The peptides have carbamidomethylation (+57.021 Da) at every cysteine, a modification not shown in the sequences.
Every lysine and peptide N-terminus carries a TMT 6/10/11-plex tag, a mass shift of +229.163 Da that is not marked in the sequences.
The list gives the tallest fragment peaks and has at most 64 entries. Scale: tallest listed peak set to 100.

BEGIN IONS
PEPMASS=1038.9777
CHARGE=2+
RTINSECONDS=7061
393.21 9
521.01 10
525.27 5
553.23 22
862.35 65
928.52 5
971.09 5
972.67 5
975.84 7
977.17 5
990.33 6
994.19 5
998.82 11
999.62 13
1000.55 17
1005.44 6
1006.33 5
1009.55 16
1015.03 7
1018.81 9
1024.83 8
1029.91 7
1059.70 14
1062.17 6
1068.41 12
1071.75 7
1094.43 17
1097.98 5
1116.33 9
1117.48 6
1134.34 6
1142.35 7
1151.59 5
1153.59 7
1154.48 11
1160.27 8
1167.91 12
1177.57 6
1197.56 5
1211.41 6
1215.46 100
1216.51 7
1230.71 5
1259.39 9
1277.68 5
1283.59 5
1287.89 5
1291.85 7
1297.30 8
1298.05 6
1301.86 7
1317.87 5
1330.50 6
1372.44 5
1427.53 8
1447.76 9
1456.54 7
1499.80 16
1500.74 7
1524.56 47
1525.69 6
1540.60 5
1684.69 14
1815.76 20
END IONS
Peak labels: 393.21: b1; 525.27: a2; 553.23: b2; 862.35: b5; 1009.55: b6; 1029.91: parent-H2O++; 1068.41: y9; 1197.56: y10-H2O; 1215.46: y10; 1216.51: y10 M+1; 1330.50: y11; 1427.53: y12; 1524.56: y13; 1525.69: y13 M+1; 1540.60: b11; 1684.69: y14; 1815.76: b13
Leading candidate: YCPPDFPSALYCDSR (secure)
Molecular formula: C89[13C]4H134N21[15N]O28S2; Calculated monoisotopic mass: 2075.9284 Da; Precursor mass error: +6.0 ppm; Matched intensity: 50%; Backbone bonds with an ion: 8 of 14; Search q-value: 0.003; Species: Homo sapiens; Residues the ladder does not order: P7-Y11, C12-D13, S14-R15

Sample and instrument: The specimen is from Homo sapiens. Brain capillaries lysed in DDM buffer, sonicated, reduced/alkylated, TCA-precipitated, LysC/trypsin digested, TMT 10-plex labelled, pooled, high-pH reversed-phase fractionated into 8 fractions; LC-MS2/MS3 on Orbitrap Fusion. For digestion, trypsin was used. Instrument: Orbitrap Fusion; fragmentation: CID. MS2 resolution: low (0.5 m/z tolerance).